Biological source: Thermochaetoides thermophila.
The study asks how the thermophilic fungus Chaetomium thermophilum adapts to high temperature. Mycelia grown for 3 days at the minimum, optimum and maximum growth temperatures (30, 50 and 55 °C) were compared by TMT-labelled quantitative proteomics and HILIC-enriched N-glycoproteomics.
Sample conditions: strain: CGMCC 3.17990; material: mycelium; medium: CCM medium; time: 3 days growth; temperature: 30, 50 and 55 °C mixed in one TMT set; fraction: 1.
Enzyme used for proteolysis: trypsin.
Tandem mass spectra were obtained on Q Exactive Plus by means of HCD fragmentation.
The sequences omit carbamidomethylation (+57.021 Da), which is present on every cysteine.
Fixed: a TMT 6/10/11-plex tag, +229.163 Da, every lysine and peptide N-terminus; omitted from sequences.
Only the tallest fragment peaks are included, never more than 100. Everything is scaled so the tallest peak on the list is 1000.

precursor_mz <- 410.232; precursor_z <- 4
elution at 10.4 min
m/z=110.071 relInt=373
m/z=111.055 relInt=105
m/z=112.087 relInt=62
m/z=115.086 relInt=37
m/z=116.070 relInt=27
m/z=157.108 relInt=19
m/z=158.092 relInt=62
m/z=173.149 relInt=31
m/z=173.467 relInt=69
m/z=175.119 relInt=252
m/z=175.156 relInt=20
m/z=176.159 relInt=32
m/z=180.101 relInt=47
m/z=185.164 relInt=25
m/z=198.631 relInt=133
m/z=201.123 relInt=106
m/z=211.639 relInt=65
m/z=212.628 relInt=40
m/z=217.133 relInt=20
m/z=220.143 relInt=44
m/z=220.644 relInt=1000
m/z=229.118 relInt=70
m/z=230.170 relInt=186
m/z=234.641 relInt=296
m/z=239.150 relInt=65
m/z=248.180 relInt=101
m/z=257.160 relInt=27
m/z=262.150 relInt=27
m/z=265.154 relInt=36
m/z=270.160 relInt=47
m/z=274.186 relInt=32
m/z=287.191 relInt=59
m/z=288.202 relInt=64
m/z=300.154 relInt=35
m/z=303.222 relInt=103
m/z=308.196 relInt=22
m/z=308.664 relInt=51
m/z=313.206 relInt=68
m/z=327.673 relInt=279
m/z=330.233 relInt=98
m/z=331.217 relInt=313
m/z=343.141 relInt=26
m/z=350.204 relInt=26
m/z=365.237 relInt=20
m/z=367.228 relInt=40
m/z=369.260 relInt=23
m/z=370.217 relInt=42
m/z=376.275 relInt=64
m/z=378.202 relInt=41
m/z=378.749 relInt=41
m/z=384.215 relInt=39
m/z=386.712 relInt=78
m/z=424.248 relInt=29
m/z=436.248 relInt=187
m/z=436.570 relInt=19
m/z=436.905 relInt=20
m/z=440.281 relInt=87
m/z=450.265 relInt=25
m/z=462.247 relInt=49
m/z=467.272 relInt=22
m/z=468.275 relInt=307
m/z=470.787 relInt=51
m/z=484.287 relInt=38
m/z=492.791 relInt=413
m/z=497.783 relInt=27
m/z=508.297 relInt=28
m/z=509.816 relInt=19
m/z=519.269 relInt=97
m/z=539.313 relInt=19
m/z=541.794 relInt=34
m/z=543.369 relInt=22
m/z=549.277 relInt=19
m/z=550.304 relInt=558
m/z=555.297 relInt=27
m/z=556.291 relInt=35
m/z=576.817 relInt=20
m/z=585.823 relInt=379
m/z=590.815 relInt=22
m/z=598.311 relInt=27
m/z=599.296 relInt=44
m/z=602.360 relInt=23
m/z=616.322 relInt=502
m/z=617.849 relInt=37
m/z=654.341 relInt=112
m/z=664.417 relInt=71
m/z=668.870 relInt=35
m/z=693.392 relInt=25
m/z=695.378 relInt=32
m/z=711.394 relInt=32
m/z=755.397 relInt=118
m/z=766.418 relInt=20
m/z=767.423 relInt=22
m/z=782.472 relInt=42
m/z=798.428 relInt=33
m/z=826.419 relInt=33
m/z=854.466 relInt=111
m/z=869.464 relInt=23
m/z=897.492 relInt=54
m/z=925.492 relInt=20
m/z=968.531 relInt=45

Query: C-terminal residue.
It is arginine (R).

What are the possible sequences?
THADIVRPGGMVR
Certainty: 99%

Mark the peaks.
110.071 Imm-H
112.087 Imm-R-NH3
157.108 y1-H2O
158.092 y1-NH3
175.119 y1
201.123 int DI-CO
229.118 int DI
230.170 cleaved tag
234.641 b2^2+
257.160 y2-NH3
270.160 b3^2+
274.186 y2
300.154 y6-NH3^2+
303.222 a1
308.664 y6^2+
327.673 b4^2+
331.217 b1
343.141 int PGGM
369.260 int IVR
378.202 y7-NH3^2+
384.215 b5^2+
386.712 y7^2+
436.248 y8^2+
436.570 y12^3+
436.905 y12^3+ iso1
440.281 a2
450.265 b2-H2O
462.247 y4
468.275 b2
484.287 int DIVR
492.791 y9^2+
519.269 y5
539.313 b3
541.794 y10-NH3^2+
550.304 y10^2+
576.817 y11-H2O^2+
585.823 y11^2+
599.296 y6-NH3
616.322 y6
654.341 b4
755.397 y7-NH3
767.423 b5
854.466 y8-NH3

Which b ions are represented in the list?
b1, b2, b3, b4 and b5.

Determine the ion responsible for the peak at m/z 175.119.
m/z 175.119 is due to y1, that is, the last residue (R), charge 1+.

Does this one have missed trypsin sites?
No.